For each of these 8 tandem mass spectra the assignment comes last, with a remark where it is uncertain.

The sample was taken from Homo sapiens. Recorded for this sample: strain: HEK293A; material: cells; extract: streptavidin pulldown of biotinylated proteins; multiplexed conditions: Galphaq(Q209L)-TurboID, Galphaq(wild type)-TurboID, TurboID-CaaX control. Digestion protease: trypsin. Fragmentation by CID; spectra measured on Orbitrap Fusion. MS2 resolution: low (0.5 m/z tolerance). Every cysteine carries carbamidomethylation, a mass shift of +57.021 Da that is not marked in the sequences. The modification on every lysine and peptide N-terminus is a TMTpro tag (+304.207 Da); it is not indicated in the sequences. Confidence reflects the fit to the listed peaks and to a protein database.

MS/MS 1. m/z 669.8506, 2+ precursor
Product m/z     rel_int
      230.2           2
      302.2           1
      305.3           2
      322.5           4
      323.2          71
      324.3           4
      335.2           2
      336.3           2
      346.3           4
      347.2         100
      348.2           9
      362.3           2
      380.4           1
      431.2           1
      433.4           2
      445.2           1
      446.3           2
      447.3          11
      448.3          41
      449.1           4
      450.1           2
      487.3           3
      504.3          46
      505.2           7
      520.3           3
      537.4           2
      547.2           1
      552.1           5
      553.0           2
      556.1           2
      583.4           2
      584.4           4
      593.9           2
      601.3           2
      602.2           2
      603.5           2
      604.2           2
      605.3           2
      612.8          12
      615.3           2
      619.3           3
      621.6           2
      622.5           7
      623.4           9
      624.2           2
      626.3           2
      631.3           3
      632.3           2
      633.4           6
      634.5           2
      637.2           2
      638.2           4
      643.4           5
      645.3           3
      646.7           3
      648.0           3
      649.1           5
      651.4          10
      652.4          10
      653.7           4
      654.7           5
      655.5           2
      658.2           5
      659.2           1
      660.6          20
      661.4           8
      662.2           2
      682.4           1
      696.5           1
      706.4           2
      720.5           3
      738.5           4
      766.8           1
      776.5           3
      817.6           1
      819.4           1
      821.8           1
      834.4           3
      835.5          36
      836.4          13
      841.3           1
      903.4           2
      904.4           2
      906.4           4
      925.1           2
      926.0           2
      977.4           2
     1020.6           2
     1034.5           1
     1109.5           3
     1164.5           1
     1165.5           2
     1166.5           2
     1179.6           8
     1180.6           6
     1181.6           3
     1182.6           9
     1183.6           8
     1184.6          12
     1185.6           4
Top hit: GASLSN(deam)GQGSR
P(correct): 98%
Mods: deamidation on N6; Mass error: +0.5 ppm; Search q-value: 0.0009; Order not shown by the fragments: G1-A2, G9-R11
Matched peaks: y5 504.3, b6 835.5, precursor-H2O²⁺ 660.6, b6 13C 836.4, y4 447.3, y5 13C 505.2, b4 633.4, y9 906.4, b5 720.5, y5-NH3 487.3, b3 520.3, y6 619.3, y7 706.4, y6-H2O 601.3, b8 1020.6, b4 13C 634.5

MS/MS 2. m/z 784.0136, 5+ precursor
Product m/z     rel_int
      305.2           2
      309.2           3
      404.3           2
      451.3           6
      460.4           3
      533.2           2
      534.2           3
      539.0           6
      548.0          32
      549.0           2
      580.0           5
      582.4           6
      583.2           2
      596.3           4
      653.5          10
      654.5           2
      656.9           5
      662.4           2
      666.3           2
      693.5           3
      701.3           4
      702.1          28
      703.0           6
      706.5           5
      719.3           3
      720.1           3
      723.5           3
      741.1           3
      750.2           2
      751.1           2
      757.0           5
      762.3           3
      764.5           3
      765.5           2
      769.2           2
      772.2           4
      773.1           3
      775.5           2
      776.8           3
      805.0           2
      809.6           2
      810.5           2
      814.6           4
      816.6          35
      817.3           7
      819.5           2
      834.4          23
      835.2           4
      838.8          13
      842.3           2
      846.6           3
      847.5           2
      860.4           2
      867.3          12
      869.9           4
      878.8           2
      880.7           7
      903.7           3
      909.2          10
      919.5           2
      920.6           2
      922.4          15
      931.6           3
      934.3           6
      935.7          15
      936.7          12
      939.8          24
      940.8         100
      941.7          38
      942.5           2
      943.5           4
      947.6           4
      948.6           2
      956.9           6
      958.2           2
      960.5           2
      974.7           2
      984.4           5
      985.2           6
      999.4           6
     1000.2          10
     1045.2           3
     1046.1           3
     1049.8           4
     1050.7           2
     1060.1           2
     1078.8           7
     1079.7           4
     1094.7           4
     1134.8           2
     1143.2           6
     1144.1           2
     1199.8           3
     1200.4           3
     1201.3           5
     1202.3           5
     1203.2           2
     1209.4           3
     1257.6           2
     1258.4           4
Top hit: VEEKPPNPMEGMTEEQKEHEAMK isolated at M+1
P(correct): 40%
Could also be: VEEKPPN(deam)PMEGMTEEQKEHEAMK 30%; VEEKPPNPMEGMTEEQ(deam)KEHEAMK 15%
Matched peaks under the best match: b4²⁺ 548.0, b7²⁺ 702.1, y16³⁺ 838.8, b11²⁺ or y18³⁺ 909.2, y3 653.5, y2 582.4, y1 451.3, b4 1094.7, y5 919.5, y3 13C 654.5, b2 533.2, b3 662.4, y2 13C 583.2, b1 404.3

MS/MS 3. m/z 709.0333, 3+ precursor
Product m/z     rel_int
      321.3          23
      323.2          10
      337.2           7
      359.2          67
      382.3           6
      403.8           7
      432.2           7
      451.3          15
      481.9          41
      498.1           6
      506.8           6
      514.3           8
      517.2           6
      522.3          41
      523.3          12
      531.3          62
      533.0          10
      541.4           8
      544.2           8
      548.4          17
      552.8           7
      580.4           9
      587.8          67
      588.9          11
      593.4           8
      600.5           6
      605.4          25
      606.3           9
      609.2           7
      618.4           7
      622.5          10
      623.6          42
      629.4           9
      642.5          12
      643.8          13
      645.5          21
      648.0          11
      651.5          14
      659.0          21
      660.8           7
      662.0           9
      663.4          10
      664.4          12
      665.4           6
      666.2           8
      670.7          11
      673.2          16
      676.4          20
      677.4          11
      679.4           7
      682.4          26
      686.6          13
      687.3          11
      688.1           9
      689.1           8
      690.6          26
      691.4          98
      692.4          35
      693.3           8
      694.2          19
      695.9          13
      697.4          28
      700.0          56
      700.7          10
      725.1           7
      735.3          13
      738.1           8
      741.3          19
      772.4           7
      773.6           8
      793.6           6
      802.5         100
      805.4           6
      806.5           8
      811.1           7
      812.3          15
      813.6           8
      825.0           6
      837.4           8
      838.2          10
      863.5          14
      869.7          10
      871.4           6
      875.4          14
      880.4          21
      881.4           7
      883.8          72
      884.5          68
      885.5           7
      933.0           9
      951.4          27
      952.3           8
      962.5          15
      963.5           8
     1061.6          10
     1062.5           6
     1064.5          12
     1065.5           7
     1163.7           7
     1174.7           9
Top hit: N(deam)DSLAGVVIADNEYPSR
P(correct): 95%
Mods: deamidation on N1; Mass error: +5.7 ppm; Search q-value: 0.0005; Order not shown by the fragments: N1-L4, D11-N12, P15-R17
Matched peaks: b13²⁺ 802.5, b14²⁺ 883.8, y3 359.2, b9²⁺ 587.8, b8²⁺ 531.3, b10²⁺ 623.6, b7²⁺ 481.9, y4 522.3, y8 951.4, y7 880.4, b7 962.5, b6 863.5, y5 or y12-H2O²⁺ 651.5, y13²⁺ 695.9, b4 735.3, y9 1064.5, y4 13C 523.3, b8 1061.6, y9²⁺ 533.0, b9 1174.7, b7 13C 963.5, y8 13C 952.3, b12²⁺ 738.1, b5 806.5, y9 13C 1065.5, y10 1163.7, y7 13C 881.4, b2-H2O 517.2, b8 13C 1062.5

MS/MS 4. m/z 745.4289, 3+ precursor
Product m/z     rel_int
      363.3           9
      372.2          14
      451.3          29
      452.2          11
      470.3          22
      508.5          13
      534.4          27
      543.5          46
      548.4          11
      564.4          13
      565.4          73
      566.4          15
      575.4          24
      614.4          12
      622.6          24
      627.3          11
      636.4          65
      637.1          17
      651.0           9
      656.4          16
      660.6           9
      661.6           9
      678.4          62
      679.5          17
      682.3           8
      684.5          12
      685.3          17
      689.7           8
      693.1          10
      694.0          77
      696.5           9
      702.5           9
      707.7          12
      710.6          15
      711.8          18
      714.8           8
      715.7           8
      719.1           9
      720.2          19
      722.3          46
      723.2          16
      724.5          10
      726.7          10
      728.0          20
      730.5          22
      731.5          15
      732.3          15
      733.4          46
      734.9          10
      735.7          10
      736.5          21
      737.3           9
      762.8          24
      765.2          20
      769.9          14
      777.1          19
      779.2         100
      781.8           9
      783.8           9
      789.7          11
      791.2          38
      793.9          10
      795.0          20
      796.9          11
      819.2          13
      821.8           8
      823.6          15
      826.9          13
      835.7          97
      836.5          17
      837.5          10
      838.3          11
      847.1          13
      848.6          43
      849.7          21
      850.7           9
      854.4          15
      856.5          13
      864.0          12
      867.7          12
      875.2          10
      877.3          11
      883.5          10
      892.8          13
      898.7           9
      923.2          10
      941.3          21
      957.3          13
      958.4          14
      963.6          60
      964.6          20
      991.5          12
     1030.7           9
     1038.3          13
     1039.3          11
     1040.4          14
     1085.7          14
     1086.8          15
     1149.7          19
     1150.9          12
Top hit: TLHSLTQWN(deam)GLINK
P(correct): 99%
Mods: deamidation on N9; Mass error: -3.0 ppm; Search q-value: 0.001; Order not shown by the fragments: T1-H3, T6-Q7
Matched peaks: b11²⁺ 779.2, b12²⁺ 835.7, b9²⁺ 694.0, y2 565.4, b8²⁺ 636.4, y3 678.4, y6 963.6, b10²⁺ 722.3, b7²⁺ 543.5, y5 848.6, y1 451.3, y7²⁺ 575.4, y5 13C 849.7, y6 13C 964.6, y7 1149.7, y3 13C 679.5, b3 656.4, y2 13C 566.4, b4²⁺ 372.2, b7 1085.7, b5 856.5, y7 13C 1150.9, y1 13C 452.2

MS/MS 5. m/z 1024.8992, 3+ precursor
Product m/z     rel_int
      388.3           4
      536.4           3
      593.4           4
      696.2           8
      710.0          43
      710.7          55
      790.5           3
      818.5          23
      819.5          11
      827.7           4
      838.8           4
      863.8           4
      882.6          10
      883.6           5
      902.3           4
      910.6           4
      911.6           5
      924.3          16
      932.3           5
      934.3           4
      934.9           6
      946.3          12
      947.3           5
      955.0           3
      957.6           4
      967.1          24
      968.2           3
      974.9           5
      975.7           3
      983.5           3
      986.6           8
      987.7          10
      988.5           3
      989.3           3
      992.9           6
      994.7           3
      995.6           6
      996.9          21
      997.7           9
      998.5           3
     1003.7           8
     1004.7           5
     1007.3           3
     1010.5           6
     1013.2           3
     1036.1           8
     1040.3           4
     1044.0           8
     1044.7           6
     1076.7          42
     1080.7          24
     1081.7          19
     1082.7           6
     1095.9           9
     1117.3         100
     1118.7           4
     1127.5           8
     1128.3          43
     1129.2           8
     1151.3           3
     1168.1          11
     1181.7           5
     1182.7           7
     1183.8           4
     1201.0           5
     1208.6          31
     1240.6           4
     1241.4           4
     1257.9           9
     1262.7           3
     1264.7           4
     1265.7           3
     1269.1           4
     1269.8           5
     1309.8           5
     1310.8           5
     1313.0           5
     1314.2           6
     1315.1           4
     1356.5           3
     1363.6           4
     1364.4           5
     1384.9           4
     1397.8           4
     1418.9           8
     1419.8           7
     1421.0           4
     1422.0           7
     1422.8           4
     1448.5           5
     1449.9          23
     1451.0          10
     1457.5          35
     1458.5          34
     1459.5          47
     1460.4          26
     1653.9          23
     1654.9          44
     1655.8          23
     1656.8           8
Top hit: unidentified

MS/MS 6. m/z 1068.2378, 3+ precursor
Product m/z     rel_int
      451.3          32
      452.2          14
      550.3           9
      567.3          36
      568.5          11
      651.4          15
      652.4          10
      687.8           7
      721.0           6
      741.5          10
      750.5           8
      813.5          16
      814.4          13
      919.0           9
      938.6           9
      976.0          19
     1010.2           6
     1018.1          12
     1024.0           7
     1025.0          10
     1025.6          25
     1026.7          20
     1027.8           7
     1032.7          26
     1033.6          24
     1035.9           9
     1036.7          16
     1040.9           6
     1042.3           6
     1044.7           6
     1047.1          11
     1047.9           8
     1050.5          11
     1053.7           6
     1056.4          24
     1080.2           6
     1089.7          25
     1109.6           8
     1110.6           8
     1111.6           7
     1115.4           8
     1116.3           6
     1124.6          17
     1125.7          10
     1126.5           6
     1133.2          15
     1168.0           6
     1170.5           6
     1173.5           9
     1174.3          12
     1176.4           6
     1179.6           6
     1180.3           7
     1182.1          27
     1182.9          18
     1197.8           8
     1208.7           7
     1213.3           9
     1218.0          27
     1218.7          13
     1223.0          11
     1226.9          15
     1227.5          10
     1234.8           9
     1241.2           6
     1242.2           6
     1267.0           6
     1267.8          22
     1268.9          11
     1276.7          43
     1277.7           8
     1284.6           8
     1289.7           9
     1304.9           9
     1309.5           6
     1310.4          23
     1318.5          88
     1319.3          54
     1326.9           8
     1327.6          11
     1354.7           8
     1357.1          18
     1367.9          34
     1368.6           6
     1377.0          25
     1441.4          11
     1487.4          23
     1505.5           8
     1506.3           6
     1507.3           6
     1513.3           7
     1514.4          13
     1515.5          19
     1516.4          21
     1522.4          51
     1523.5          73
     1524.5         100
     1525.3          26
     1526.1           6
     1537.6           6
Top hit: FDGSENRPFSPSPLN(deam)NISSTVTVK
P(correct): 85%
Could also be: FDGSENRPFSPSPLNN(deam)ISSTVTVK 5%
These differ only in where the modification sits.
Mods: deamidation on N15; Mass error: +3.5 ppm; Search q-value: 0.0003; Order not shown by the fragments: F1-D2, G3-E5, N6-R7, P8-F9, S10-S12, P13-L14, N16-I17, S19-T20
Matched peaks under the best match: y22²⁺ or b22-H2O²⁺ 1318.5, b21²⁺ 1276.7, b2 567.3, y10 1367.9, y1 451.3, y19²⁺ 1182.1, y7 1025.6, b17²⁺ 1089.7, b21-H2O²⁺ 1267.8, y7 13C 1026.7, b15²⁺ 976.0, b12²⁺ 813.5, b18²⁺ 1133.2, y3 651.4, y17²⁺ 1047.1, b2 13C 568.5, b22²⁺ 1327.6, b20²⁺ 1227.5, y2 550.3, y9-H2O 1234.8, y6 938.6, y4 750.5, b9 1354.7, b16-H2O²⁺ 1024.0, a8 1179.6

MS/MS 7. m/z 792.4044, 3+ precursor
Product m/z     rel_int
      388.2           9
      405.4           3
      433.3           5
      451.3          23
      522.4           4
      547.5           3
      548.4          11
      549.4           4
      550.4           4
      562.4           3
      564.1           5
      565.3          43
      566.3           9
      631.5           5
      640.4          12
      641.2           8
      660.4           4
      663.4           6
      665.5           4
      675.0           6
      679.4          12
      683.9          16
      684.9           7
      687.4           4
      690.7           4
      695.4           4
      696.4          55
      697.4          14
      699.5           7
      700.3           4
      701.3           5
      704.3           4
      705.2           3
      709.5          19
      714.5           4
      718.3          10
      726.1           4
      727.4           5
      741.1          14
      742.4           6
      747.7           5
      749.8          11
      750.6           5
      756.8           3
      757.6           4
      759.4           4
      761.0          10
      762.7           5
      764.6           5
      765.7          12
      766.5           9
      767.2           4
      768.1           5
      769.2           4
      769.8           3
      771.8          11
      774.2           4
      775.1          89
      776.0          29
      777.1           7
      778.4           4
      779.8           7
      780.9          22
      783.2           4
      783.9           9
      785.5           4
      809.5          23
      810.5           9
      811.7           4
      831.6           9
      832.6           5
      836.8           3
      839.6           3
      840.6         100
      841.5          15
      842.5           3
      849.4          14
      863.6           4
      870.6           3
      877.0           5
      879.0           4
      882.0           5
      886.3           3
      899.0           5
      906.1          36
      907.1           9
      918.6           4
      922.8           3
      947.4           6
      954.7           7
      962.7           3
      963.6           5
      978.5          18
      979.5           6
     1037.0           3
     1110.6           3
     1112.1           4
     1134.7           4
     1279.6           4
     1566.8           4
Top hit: QETWEN(deam)GESSLIMNK
P(correct): 90%
Mods: deamidation on N6; Mass error: -2.4 ppm; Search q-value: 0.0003; Order not shown by the fragments: N6-E8, S10-L11
Matched peaks: b12²⁺ 840.6, b11-H2O²⁺ 775.1, y3 696.4, y2 565.3, b13²⁺ 906.1, y1 451.3, y4 809.5, b5 978.5, b9²⁺ 683.9, b4 849.4, y3 13C 697.4, y3-NH3 679.4, b8²⁺ 640.4, b10-H2O²⁺ 718.3, y2 13C 566.3, y4 13C 810.5, b11²⁺ 783.9, b12-H2O²⁺ 831.6, y10²⁺ 699.5, b3 663.4, b5 13C 979.5, b1 433.3, b11 1566.8, b8 1279.6, b2 562.4

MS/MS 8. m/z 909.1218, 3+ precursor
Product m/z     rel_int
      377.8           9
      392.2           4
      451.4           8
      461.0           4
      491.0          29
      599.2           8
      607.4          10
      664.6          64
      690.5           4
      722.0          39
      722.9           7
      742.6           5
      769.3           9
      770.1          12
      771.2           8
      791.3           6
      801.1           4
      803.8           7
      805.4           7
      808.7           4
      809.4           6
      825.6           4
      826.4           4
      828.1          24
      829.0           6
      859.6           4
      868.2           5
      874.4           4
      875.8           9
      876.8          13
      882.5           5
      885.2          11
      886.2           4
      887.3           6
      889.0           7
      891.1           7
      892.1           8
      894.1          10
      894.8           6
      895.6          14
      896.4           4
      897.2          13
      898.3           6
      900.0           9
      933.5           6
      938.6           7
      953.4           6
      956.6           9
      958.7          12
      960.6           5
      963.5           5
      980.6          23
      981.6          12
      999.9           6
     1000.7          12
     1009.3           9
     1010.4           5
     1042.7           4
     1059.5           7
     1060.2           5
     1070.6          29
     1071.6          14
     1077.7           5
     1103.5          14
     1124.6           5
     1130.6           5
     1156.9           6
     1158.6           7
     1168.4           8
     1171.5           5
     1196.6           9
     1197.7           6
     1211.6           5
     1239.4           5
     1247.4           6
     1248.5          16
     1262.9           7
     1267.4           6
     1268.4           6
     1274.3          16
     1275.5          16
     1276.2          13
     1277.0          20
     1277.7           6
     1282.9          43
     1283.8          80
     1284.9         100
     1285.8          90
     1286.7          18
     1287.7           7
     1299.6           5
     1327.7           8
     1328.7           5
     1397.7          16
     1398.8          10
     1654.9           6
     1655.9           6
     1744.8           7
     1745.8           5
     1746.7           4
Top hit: SQSTTFNPDDMSEPEFKR isolated at M+1
P(correct): 65%
Could also be: SQSTTFN(deam)PDDMSEPEFKR 25%
A deamidated peptide is hard to tell from a heavier isotope of the unmodified one.
Matched peaks under the best match: y8²⁺ 664.6, b9 1282.9, y9²⁺ 722.0, b7 1070.6, y5²⁺ 491.0, y11²⁺ 828.1, y5 980.6, b17²⁺ 1275.5, b10 1397.7, y16²⁺ 1103.5, b7 13C 1071.6, y5 13C 981.6, y13²⁺ 958.7, y12²⁺ 885.2, y2 or b3 607.4, b10 13C 1398.8, b6 956.6, y14²⁺ 1009.3, y7 1196.6, y3²⁺ 377.8, y8 1327.7, b13 1744.8, b6-H2O 938.6, y11 1654.9, y7 13C 1197.7, y11 13C 1655.9, b5 809.4, y8 13C 1328.7, b13 13C 1745.8, b1 392.2